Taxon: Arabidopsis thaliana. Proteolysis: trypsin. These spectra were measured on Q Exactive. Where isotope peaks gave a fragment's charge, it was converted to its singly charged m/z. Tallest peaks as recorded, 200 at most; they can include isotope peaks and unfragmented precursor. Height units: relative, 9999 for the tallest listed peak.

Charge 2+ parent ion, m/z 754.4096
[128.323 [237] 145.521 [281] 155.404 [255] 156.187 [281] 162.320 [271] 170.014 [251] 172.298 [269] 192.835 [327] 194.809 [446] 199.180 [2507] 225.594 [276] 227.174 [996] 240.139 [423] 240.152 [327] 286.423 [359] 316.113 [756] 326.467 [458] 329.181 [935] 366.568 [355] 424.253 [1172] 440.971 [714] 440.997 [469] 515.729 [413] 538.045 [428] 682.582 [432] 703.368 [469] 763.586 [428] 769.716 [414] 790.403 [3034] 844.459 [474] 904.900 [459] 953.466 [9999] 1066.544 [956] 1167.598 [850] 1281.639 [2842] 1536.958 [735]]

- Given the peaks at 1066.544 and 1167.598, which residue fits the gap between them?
  The residue matching the gap of 101.054 is threonine (T), residue mass 101.048.

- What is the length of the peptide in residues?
  13 residues in total.

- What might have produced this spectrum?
  LINTLYSLNEATR
Probability correct: 99%
Other possibilities: n/a

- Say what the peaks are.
  199.18 (a2) | 227.17 (b2) | 329.18 (internal INT) | 424.25 (b4-H2O) | 703.37 (y6) | 790.40 (y7) | 953.47 (y8) | 1066.54 (y9) | 1167.60 (y10) | 1281.64 (y11)

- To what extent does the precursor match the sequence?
  Theoretical m/z = 754.4094, thus error = +0.3 ppm.

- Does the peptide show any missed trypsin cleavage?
  Missed cleavages: none.

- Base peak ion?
  mz=953.466; ion=y8; description=the last 8 residues (YSLNEATR), charge 1+

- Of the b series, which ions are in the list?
  b2.